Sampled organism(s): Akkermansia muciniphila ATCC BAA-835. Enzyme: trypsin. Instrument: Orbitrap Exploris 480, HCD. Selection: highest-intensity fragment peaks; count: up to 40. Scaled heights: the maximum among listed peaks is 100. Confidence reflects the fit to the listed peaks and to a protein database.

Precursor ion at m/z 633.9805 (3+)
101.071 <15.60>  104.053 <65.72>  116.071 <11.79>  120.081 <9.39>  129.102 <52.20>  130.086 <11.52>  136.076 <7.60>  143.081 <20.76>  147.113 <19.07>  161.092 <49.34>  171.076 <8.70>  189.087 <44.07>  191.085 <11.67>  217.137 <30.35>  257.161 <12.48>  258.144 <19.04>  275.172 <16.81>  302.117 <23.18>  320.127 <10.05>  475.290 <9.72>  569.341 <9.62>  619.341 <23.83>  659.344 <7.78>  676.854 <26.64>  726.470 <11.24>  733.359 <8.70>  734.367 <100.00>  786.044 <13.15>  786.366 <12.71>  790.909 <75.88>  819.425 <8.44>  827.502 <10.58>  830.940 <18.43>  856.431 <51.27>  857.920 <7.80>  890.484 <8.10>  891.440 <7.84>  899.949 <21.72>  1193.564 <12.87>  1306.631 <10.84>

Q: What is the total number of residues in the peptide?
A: It contains 16 residues.

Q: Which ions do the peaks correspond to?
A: 147.11 -> y(1); 275.17 -> y(2); 475.29 -> y(4); 890.48 -> y(7); 619.34 -> y(10)^2; 676.85 -> y(11)^2; 734.37 -> y(12)^2; 790.91 -> y(13)^2; 856.43 -> y(14)^2; 899.95 -> y(15)^2; 189.09 -> b(2); 320.13 -> b(3); 129.10 -> y(1)-H2O; 130.09 -> y(1)-NH3; 257.16 -> y(2)-H2O; 258.14 -> y(2)-NH3; 891.44 -> y(15)-NH3^2; 171.08 -> b(2)-H2O; 302.12 -> b(3)-H2O; 161.09 -> a(2); 101.07 -> immonium Q; 104.05 -> immonium M; 120.08 -> immonium F

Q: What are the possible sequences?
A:
#1 TSMIDDSFIRMQSIQK: high

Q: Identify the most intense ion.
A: The ion y(12)^2 accounts for m/z 734.367: the last 12 residues (DDSFIRMQSIQK), charge 2+.

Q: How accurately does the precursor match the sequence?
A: The deviation from the calculated m/z of 633.9816 is -1.8 ppm.

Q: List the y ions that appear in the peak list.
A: y1, y2, y4, y7, y10, y11, y12, y13, y14 and y15.

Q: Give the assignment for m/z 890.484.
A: You are looking at y(7) at m/z 890.484, which corresponds to the last 7 residues (RMQSIQK), charge 1+.